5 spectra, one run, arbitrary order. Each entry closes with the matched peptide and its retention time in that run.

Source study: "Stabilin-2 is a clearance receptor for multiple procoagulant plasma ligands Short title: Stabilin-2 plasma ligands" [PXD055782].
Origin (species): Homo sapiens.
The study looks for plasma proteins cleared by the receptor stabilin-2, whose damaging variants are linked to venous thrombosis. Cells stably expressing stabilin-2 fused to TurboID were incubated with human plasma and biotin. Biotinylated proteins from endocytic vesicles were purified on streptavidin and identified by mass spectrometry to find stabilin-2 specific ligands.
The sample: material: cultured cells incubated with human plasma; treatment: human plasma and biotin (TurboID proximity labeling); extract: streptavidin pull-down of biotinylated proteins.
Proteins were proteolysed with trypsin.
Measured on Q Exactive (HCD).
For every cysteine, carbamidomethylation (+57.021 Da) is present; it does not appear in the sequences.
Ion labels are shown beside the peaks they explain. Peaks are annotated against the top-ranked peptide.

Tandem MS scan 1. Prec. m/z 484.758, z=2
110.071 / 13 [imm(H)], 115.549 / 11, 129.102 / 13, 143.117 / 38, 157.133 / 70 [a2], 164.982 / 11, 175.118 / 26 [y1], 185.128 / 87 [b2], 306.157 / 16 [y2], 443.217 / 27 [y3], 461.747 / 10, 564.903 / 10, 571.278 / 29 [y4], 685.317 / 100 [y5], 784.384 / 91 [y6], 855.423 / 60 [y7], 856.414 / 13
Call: IAVNQHMR
Probability: 0.99
Retention time: 29.0 min

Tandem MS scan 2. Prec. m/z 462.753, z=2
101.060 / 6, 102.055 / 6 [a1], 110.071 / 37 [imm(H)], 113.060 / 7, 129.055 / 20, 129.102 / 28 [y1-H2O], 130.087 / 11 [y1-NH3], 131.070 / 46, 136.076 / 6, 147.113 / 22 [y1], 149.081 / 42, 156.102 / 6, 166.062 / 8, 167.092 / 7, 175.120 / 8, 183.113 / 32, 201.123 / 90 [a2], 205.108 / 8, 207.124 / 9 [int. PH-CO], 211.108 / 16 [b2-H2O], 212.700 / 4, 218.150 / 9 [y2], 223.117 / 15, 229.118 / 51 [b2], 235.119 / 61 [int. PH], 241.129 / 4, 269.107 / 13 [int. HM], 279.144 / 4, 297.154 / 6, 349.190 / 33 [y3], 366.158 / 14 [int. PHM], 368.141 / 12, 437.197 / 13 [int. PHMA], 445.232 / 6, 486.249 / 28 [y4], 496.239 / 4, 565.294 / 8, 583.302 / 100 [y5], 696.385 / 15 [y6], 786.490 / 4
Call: EVIPHMAK
Probability: 0.99
Retention time: 32.8 min

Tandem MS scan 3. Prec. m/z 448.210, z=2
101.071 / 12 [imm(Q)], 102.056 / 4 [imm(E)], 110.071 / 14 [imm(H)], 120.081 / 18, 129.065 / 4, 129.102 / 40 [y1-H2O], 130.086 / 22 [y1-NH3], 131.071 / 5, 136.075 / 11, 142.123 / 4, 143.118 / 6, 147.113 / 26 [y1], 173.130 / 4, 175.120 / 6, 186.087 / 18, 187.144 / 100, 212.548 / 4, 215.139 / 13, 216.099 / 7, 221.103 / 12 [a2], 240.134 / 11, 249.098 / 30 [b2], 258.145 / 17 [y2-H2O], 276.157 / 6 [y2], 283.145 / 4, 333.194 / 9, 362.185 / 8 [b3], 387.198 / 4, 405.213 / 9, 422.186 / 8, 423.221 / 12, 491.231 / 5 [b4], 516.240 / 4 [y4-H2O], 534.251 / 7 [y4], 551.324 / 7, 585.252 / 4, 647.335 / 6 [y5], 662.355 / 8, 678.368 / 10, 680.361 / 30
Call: (pyro)-QHLEEEK
Probability: 0.99
Retention time: 29.2 min

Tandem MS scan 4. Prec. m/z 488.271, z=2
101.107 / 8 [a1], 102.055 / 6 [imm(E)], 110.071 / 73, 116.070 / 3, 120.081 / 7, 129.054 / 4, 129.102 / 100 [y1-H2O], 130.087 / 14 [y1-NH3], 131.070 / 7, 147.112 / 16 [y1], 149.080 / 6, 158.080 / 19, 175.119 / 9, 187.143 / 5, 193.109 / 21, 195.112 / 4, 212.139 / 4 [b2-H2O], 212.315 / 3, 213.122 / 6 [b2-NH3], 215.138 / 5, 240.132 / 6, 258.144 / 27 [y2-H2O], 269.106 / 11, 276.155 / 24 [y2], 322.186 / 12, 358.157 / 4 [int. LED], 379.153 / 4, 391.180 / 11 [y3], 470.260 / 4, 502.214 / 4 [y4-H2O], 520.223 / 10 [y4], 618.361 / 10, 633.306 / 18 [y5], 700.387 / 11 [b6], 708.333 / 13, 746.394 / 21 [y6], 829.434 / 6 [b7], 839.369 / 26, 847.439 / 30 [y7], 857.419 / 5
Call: KTILEDEK
Probability: 0.99
Retention time: 29.5 min

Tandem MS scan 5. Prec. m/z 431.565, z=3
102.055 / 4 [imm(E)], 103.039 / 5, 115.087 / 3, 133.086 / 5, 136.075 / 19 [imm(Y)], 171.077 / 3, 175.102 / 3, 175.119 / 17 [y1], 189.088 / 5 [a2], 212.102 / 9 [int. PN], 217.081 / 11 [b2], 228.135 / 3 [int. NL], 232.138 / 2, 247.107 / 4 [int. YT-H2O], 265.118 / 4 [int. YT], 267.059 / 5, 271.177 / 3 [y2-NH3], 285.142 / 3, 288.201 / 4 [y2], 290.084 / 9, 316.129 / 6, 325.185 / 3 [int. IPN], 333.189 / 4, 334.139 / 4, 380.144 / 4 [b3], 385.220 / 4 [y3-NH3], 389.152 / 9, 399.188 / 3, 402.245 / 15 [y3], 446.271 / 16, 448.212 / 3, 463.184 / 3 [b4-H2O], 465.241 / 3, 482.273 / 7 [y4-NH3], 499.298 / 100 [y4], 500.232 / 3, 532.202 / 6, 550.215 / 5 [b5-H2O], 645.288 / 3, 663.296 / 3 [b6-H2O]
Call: SEYTSLIPNLR
Probability: 0.99
Retention time: 52.7 min